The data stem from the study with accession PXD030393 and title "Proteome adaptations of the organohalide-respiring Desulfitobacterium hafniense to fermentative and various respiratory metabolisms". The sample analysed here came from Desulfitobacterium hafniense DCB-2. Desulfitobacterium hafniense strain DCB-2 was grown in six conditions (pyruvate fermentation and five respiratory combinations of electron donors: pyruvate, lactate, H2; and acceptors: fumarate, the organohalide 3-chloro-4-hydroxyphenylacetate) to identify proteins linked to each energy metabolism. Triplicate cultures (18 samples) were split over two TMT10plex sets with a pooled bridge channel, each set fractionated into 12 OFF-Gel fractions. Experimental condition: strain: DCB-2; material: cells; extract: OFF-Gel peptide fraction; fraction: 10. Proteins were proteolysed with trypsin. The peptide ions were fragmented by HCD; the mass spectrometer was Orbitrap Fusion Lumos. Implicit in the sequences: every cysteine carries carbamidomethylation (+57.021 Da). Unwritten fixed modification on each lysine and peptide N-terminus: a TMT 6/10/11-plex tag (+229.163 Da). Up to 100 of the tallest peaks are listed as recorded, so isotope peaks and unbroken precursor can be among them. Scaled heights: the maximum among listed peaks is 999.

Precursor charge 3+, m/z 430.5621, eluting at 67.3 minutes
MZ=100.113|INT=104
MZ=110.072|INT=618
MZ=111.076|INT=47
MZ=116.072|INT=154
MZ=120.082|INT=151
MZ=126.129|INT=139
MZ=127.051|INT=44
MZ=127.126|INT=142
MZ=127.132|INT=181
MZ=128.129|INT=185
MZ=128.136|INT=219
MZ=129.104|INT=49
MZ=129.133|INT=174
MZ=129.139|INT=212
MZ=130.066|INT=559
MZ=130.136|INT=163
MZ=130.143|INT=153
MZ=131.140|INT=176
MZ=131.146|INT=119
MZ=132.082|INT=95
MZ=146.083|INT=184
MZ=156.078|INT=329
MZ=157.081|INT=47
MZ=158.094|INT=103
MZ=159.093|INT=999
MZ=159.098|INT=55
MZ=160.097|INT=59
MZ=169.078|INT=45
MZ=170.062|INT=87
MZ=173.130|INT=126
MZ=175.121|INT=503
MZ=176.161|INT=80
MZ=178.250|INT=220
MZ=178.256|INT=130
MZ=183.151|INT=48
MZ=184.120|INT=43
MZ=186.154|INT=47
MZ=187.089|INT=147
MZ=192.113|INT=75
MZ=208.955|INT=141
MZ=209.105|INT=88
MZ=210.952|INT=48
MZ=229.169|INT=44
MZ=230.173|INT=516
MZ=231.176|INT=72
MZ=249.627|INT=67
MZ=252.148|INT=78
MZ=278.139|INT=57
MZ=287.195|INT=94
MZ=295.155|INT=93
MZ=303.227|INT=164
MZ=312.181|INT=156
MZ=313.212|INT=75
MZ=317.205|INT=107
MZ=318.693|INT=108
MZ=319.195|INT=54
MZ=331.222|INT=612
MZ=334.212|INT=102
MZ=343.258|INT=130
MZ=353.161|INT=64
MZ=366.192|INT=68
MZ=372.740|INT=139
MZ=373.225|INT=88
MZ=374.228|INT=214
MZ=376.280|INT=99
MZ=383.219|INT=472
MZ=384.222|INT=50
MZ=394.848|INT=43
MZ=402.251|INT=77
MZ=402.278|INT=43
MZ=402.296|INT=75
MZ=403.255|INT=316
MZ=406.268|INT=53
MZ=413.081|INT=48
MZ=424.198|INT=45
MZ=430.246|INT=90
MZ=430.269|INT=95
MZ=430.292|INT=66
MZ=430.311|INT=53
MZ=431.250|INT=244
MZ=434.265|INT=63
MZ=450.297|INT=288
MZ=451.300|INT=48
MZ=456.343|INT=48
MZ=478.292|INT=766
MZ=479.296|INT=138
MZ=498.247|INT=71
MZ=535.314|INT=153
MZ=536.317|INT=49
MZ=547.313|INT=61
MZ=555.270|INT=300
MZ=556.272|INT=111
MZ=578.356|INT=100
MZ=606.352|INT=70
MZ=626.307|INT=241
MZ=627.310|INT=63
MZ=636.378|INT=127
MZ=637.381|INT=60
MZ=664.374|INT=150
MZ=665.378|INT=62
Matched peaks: 175.121 [y1 +R] | 312.181 [y2 +H] | 383.219 [y3 +A] | 192.113 [y3^2] | 498.247 [y4 +D] | 249.627 [y4^2] | 555.270 [y5 +G] | 278.139 [y5^2] | 626.307 [y6 +A] | 331.222 [b1 +T] | 478.292 [b2 +F] | 664.374 [b3 +W] | 158.094 [y1-NH3] | 295.155 [y2-NH3] | 366.192 [y3-NH3] | 303.227 [a1] | 450.297 [a2] | 636.378 [a3] | 209.105 [int. AH] | 110.072 [imm. H] | 120.082 [imm. F] | 159.093 [imm. W] | 230.173 [tag ion] | 126.129 [tag reporter] | 127.126 [tag reporter] | 127.132 [tag reporter] | 128.129 [tag reporter] | 128.136 [tag reporter] | 129.133 [tag reporter] | 129.139 [tag reporter] | 130.136 [tag reporter] | 130.143 [tag reporter] | 131.140 [tag reporter] | 131.146 [tag reporter] | 111.076 [imm. H isotope] | 160.097 [imm. W isotope] | 231.176 [tag ion isotope] | 384.222 [y3 isotope] | 451.300 [a2 isotope] | 479.296 [b2 isotope] | 556.272 [y5 isotope] | 627.310 [y6 isotope] | 637.381 [a3 isotope] | 665.378 [b3 isotope]
Potential peptides: {"TFWAGDAHR": 0.99}
Precursor error: +10.0 ppm; Matched intensity: 61%; Cleavages seen: 8 of 8; Protein match: ATP-dependent helicase/nuclease subunit A (addA, B8FXD7); Location: 728-736; Taxon: Desulfitobacterium hafniense; Termini: one end was not made by the enzyme; Residues the ladder does not order: none